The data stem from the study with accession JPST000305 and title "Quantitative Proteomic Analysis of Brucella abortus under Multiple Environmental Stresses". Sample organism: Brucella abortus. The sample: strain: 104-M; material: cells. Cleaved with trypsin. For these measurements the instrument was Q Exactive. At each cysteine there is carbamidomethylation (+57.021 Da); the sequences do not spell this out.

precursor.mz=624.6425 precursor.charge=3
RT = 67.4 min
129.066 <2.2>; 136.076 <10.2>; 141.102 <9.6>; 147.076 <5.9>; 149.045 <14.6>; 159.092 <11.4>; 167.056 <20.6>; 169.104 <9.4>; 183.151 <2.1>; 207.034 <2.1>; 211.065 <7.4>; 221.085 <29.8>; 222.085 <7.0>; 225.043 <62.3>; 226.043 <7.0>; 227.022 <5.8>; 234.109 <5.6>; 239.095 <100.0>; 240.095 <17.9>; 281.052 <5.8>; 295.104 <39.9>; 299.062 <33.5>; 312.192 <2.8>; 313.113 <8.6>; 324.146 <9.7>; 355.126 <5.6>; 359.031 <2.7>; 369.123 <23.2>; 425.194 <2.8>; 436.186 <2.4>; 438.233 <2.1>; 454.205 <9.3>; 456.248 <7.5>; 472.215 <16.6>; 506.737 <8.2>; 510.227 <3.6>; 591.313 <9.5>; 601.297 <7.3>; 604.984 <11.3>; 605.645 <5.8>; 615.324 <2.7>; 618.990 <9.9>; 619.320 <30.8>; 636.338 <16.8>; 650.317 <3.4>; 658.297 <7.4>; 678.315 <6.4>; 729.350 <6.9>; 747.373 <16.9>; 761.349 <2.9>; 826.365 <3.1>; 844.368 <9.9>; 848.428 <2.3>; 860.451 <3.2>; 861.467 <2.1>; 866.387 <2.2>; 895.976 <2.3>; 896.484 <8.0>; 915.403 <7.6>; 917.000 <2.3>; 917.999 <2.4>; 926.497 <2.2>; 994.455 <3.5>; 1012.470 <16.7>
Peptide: TPLSGYQLPAWWHTSQ [firm, 99%]
Modified residues: none; Calculated monoisotopic mass: 1870.9002 Da; Bonds covered: 11 of 15; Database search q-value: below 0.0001
Fragment matches: b6 (619.32) | b7 (747.37) | y8 (1012.47) | y4 (472.22) | W immonium (159.09) | Y immonium (136.08) | y6 (844.37) | a6 (591.31) | y4-H2O (454.21) | y8 2+ (506.74) | y7 (915.40) | b5 (456.25) | y5 (658.30) | b6-H2O (601.30) | b7-H2O (729.35) | int(PAWWH) (678.32) | y1 (147.08) | y2 (234.11) | int(WWH) (510.23) | y8-H2O (994.46) | b8 (860.45) | y6-H2O (826.37) | b3 (312.19) | int(WHT) (425.19) | int(SGYQ) (436.19) | y1-H2O (129.07) | b5-H2O (438.23)